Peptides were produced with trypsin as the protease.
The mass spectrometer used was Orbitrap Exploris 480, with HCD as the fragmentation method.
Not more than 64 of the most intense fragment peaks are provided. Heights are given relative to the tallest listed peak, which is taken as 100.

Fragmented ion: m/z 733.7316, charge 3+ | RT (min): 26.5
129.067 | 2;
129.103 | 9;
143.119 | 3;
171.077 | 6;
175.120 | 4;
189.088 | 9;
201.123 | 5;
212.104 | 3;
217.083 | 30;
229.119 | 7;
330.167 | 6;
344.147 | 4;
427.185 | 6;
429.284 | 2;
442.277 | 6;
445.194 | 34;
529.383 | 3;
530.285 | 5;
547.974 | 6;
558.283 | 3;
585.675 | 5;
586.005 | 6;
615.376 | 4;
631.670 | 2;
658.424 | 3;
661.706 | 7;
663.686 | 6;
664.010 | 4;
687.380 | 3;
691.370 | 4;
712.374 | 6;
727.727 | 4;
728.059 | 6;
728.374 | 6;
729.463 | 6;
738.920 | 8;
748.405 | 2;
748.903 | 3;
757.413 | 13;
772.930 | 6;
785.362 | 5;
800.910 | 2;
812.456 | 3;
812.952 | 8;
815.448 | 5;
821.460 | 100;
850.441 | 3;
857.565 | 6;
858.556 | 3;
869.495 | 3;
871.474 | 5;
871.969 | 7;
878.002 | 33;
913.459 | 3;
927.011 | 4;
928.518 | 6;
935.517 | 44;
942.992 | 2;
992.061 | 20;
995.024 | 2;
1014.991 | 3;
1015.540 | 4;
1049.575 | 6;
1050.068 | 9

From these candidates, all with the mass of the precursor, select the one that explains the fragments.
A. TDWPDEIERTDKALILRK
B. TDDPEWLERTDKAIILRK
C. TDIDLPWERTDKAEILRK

C, i.e. TDIDLPWERTDKAEILRK.

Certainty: 99%
Fragment matches: 821.46 y13++ | 935.52 y15++ | 445.19 b4+ | 878.00 y14++ | 217.08 b2+ | 992.06 y16++ | 1050.07 y17++ isotope | 189.09 a2+ | 129.10 y1-H2O+ | 812.95 y13-NH3++ | 229.12 int. DI | 661.71 y16+++ | 728.06 precursor-NH3+++ | 1049.58 y17++ | 857.57 y7+ | 330.17 b3+ | 729.46 y6+ | 772.93 y12++ | 427.19 b4-H2O+ | 530.29 a5+ | 201.12 int. DI-CO | 785.36 int. PWERTD | 927.01 y15-NH3++ | 615.38 y10++ | 344.15 int. DID | 727.73 precursor-H2O+++ | 869.50 y14-NH3++ | 529.38 y4+ | 558.28 b5+ | 812.46 y13-H2O++ | 658.42 y5+ | 429.28 y7++